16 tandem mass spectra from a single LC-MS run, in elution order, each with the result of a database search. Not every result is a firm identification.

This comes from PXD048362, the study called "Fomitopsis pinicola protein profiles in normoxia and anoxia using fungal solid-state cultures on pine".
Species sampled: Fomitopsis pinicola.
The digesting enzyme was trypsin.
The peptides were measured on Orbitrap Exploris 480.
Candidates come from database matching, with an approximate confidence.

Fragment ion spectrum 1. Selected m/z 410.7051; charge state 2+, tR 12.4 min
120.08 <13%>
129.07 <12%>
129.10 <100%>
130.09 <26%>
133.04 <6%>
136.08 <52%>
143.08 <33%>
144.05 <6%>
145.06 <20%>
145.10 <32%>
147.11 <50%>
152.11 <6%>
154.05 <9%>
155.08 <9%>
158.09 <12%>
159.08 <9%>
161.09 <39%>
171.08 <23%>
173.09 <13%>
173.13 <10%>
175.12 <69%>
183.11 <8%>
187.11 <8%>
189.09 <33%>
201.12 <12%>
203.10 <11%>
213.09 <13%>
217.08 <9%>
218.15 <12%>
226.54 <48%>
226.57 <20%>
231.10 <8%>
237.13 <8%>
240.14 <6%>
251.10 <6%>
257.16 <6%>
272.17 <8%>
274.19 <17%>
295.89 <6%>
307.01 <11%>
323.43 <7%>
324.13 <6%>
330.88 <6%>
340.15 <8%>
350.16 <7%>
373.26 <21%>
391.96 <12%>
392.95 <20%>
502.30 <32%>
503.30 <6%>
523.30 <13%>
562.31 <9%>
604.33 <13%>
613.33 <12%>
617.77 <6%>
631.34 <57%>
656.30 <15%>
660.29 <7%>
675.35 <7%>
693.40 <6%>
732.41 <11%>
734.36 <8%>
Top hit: no peptide assigned
Observed mass: 819.396 Da

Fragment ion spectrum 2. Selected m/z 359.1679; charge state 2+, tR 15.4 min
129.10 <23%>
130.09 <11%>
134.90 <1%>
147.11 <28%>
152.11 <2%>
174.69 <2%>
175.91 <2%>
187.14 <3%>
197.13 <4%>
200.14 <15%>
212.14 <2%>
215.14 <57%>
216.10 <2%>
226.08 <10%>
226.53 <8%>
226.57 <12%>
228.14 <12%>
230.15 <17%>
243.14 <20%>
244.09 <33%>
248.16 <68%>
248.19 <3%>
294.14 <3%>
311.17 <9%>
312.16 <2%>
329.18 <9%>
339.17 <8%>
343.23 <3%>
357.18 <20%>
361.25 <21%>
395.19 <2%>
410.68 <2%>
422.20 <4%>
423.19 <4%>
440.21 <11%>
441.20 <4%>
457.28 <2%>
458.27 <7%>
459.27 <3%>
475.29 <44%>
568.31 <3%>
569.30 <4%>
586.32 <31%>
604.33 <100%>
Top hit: unidentified
Observed mass: 716.321 Da

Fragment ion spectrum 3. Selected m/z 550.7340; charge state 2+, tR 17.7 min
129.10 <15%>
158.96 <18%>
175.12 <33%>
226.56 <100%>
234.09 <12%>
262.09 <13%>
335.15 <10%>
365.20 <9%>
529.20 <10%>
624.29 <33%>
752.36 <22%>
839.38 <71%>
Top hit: TC(cam)SQAAFC(cam)R
Certainty: 98%
Could also be: none found
Observed mass: 1099.453 Da
Interpreted peaks: 175.12 = y1 | 335.15 = y2 | 624.29 = y5 | 752.36 = y6 | 839.38 = y7 | 262.09 = b2 | 234.09 = a2

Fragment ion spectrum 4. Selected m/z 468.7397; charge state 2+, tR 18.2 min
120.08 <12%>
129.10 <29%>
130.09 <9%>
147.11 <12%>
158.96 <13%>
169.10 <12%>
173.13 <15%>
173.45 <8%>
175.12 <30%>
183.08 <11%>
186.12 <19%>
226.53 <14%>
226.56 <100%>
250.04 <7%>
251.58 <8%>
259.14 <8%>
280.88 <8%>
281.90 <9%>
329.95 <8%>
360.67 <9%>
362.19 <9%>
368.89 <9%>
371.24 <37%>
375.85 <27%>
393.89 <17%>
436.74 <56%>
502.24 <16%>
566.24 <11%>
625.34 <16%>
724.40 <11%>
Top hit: unidentified
Observed mass: 935.465 Da

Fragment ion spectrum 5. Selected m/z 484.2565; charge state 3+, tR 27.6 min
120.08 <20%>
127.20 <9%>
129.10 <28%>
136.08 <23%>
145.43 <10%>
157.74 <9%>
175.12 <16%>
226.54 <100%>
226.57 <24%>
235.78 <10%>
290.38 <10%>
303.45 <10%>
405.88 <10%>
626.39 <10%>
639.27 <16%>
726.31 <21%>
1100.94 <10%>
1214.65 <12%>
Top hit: TKVPVTVSEYGDR
Certainty: 90%
Could also be: none found
Observed mass: 1449.748 Da
Interpreted peaks: 175.12 = y1 | 639.27 = y5 | 726.31 = y6 | 626.39 = b6 | 136.08 = imm(Y)

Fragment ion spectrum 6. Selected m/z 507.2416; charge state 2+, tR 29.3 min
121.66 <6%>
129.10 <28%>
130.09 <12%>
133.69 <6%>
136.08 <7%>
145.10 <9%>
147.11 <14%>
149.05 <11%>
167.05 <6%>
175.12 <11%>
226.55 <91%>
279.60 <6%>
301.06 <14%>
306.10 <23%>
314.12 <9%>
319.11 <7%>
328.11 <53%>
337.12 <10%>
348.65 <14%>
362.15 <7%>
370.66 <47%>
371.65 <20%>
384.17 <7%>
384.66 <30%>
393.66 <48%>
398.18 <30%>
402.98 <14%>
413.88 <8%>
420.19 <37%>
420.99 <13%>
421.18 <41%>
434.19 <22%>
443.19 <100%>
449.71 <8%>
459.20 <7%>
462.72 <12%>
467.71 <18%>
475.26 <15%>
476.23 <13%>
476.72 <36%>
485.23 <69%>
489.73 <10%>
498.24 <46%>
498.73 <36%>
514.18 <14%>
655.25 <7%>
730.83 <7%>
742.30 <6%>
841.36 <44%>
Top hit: unidentified
Observed mass: 1012.469 Da

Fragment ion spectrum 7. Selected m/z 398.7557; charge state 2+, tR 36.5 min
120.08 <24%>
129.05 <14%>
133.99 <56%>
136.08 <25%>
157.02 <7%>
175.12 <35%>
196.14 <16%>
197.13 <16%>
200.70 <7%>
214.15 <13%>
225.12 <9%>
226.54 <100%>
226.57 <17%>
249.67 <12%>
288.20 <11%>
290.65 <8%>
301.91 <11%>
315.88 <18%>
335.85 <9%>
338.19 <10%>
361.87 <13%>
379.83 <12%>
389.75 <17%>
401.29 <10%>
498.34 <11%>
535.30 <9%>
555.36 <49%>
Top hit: QLGPIIR
Certainty: 90%
Could also be: none found
Observed mass: 795.497 Da
Interpreted peaks: 175.12 = y1 | 288.20 = y2 | 401.29 = y3 | 498.34 = y4 | 249.67 = y4++ | 555.36 = y5 | 225.12 = b2-NH3 | 214.15 = a2 | 389.75 = precursor-H2O++

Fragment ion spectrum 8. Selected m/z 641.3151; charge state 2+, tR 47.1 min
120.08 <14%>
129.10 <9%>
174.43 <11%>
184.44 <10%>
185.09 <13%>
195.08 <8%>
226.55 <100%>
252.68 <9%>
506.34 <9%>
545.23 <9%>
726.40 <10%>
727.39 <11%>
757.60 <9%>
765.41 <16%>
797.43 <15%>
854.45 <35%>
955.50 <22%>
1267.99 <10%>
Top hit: NPDTGAGFYIAR
Certainty: 90%
Could also be: none found
Observed mass: 1280.616 Da
Interpreted peaks: 726.40 = y6 | 797.43 = y7 | 854.45 = y8 | 955.50 = y9 | 195.08 = b2-NH3 | 120.08 = imm(F)

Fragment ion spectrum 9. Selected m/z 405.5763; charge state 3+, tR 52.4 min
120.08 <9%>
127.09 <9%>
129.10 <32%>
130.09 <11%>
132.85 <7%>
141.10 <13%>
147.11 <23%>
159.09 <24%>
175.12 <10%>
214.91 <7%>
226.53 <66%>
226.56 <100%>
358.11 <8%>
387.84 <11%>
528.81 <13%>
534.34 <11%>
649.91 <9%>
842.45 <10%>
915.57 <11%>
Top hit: not identified
Observed mass: 1213.707 Da

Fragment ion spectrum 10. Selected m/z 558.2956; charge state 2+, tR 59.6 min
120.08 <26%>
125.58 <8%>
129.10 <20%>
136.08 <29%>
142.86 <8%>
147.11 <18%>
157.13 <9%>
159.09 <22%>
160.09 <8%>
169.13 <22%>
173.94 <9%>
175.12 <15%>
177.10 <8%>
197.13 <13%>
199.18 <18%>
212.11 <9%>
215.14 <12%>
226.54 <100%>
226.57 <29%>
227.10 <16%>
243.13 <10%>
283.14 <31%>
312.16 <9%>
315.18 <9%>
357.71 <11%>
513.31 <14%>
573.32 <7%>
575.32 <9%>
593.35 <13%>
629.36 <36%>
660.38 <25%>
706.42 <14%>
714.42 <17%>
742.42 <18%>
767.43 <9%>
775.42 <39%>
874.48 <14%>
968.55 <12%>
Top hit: SGPVDFGPLAR
Certainty: 95%
Could also be: none found
Observed mass: 1114.577 Da
Interpreted peaks: 175.12 = y1 | 513.31 = y5 | 660.38 = y6 | 775.42 = y7 | 874.48 = y8 | 120.08 = imm(F)

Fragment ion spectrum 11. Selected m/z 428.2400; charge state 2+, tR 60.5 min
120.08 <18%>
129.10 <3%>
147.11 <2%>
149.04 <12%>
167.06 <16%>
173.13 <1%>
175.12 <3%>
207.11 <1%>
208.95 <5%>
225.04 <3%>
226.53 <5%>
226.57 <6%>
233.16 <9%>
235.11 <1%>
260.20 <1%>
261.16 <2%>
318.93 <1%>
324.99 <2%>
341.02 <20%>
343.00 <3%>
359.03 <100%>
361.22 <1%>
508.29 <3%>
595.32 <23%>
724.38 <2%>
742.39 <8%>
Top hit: LFSFSVR
Certainty: 90%
Could also be: none found
Observed mass: 854.465 Da
Interpreted peaks: 175.12 = y1 | 361.22 = y3 | 508.29 = y4 | 595.32 = y5 | 742.39 = y6 | 261.16 = b2 | 724.38 = y6-H2O | 233.16 = a2 | 120.08 = imm(F)

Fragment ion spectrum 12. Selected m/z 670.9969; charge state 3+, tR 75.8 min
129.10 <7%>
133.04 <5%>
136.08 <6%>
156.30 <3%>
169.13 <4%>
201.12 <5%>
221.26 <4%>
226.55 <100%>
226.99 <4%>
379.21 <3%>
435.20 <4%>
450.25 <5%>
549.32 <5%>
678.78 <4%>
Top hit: ESALEFAEKNDDLVAFGR
Certainty: 60%
Could also be: none of these [40%]
Observed mass: 2009.969 Da
Interpreted peaks: 379.21 = y3 | 450.25 = y4 | 549.32 = y5

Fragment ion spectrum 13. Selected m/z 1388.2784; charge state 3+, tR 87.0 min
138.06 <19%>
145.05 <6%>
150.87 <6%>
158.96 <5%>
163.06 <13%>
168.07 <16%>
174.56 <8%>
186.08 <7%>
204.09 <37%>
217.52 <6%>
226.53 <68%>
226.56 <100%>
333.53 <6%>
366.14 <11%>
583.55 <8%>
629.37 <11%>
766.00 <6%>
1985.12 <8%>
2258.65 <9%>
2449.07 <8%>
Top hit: no reliable match
Observed mass: 4161.813 Da

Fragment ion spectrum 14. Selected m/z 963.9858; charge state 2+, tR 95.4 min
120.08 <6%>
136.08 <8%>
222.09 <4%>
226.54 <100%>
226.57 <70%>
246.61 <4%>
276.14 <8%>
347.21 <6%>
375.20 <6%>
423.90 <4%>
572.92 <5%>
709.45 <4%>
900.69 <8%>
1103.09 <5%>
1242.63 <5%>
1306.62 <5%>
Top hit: FAGVVFPGETLVTEM(ox)WK
Certainty: 60%
Could also be: none of these [40%]
Observed mass: 1925.957 Da
Interpreted peaks: 1306.62 = y11 | 276.14 = b3 | 375.20 = b4 | 1242.63 = y11-CH4SO | 347.21 = a4 | 120.08 = imm(F)

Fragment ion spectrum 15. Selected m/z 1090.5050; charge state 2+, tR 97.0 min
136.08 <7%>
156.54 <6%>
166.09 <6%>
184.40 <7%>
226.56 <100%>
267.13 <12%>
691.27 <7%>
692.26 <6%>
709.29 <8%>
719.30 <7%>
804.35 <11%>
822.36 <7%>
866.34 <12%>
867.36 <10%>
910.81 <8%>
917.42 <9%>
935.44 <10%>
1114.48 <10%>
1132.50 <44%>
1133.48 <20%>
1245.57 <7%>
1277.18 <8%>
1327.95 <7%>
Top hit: no peptide assigned
Observed mass: 2178.995 Da

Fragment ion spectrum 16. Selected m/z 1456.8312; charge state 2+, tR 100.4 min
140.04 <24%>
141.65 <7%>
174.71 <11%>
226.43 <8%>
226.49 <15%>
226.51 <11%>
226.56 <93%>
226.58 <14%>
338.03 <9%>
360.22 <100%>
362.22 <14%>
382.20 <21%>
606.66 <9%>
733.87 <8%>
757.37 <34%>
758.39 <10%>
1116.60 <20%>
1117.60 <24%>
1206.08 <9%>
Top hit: unidentified
Observed mass: 2911.648 Da